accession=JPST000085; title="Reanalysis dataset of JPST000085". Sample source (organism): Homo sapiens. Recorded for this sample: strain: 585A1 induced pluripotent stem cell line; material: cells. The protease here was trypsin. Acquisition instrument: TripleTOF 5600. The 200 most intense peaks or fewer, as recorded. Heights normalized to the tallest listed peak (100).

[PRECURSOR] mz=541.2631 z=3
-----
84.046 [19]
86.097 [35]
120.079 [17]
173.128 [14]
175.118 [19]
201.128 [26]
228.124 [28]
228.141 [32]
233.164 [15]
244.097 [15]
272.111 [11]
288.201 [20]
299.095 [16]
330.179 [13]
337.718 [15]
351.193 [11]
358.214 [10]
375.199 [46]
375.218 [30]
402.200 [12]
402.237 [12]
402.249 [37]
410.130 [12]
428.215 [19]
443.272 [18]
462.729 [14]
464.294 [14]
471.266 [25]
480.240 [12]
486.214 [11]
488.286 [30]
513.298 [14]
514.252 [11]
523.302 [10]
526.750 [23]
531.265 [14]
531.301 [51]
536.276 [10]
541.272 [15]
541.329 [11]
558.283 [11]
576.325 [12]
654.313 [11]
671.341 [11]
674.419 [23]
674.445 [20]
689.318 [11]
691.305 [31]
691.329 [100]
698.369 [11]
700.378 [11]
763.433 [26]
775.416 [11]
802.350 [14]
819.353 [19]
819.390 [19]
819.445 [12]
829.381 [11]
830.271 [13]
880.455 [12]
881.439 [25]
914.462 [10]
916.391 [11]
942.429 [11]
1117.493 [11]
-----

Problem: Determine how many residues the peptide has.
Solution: The peptide has 13 residues.

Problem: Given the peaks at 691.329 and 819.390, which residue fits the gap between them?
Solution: It works out to 128.061, which fits glutamine (Q) (residue mass 128.059).

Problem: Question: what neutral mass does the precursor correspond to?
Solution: Neutral mass = 3 × (m/z − 1.00728) = 1620.767 Da.

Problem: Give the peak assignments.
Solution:
691.329  y5
375.199  b3
402.249  y3
86.097  L/I immonium
488.286  b4
471.266  b4-NH3
288.201  y2
175.118  y1
819.390  y6
120.079  F immonium
802.350  y6-NH3
671.341  b6-H2O
916.391  y7-NH3
689.318  y11-NH3^2
514.252  y4-NH3
558.283  b5-NH3

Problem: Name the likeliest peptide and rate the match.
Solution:
- INFLSNNQC(+57.02)ENIR (99%)

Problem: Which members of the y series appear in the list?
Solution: y1, y2, y3, y5 and y6.

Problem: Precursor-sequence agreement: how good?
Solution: Compared with the calculated m/z (541.2632), the error amounts to -0.2 ppm.